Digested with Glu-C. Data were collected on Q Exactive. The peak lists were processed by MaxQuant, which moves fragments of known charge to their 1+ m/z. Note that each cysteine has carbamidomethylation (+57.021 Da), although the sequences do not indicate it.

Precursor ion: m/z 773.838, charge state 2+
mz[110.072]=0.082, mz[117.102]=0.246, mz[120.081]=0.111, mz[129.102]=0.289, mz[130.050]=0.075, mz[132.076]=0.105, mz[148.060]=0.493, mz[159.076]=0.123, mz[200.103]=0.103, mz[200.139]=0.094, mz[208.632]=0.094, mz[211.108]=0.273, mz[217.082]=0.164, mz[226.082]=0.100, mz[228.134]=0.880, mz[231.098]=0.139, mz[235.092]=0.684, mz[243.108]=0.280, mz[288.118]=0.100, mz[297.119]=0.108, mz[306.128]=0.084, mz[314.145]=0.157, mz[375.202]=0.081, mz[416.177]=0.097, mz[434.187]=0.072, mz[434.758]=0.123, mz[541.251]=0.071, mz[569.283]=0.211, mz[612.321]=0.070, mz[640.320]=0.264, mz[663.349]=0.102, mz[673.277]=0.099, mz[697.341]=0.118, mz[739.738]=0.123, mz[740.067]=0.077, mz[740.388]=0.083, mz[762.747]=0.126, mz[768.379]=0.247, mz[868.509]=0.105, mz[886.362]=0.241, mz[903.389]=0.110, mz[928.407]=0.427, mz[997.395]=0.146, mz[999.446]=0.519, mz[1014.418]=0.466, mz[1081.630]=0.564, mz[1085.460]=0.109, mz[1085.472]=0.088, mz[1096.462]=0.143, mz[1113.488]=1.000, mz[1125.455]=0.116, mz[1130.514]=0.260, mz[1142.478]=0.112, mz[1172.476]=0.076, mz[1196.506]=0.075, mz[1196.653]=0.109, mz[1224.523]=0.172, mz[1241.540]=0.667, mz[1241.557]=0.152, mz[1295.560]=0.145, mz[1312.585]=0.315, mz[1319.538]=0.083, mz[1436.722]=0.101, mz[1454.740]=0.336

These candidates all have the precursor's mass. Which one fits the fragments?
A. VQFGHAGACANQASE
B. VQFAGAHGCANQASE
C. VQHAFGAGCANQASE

VQFGHAGACANQASE, choice A. Matched ions (b and y): 17 for A, 14 for B and 13 for C.

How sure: 0.99
Interpreted peaks: {"b11": 1113.488, "b2": 228.134, "y2": 235.092, "b12": 1241.540, "b10": 999.446, "y1": 148.060, "b9": 928.407, "b13": 1312.585, "internal NQ": 243.108, "b2-17": 211.108, "b6": 640.320, "b8": 768.379, "b5": 569.283, "b12-17": 1224.523, "y2-18": 217.082, "internal ANQ": 314.145, "b13-17": 1295.560, "b11-17": 1096.462, "internal AS": 159.076, "b7": 697.341, "F immonium": 120.081, "internal QA": 200.103, "y3-18": 288.118, "y4-18": 416.177, "a2": 200.139, "y3": 306.128, "a8": 740.388, "y13": 1319.538, "H immonium": 110.072, "b3": 375.202, "y12": 1172.476, "y1-18": 130.050, "y4": 434.187, "a6": 612.321}